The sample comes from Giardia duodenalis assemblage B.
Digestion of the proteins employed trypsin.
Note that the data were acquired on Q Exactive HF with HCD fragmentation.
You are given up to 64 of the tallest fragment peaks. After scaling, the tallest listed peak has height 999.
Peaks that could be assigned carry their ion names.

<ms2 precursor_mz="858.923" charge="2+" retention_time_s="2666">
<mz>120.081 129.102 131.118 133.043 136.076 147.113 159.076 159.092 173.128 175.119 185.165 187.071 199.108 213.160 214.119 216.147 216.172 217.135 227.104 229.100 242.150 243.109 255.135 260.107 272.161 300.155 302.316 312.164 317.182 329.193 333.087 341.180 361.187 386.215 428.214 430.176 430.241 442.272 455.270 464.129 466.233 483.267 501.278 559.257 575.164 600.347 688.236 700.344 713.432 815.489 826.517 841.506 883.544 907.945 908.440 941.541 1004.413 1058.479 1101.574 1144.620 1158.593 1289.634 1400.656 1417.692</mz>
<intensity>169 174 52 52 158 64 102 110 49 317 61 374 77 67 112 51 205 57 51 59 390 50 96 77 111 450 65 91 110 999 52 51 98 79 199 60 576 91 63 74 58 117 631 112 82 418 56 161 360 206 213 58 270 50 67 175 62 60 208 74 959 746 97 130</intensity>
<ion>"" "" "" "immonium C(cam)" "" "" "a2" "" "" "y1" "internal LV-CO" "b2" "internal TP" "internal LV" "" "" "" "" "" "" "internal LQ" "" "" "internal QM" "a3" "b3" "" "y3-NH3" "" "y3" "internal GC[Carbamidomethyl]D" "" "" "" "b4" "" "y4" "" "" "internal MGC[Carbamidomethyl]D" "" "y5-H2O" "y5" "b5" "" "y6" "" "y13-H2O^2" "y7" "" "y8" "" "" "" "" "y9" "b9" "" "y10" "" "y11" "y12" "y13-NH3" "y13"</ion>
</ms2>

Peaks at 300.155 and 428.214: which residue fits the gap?
Between the peaks lies a gap of 128.059, matching glutamine (Q), for which the residue mass is 128.059.

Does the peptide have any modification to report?
Yes, namely carbamidomethylation on C7.

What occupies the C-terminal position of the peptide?
Arginine (R).

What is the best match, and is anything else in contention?
  DALQMGC[Carbamidomethyl]DILVATPGR 0.99

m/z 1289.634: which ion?
The signal at m/z 1289.634 is annotated y12: the last 12 residues (MGCDILVATPGR), charge 1+.

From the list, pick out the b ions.
b2, b3, b4, b5 and b9.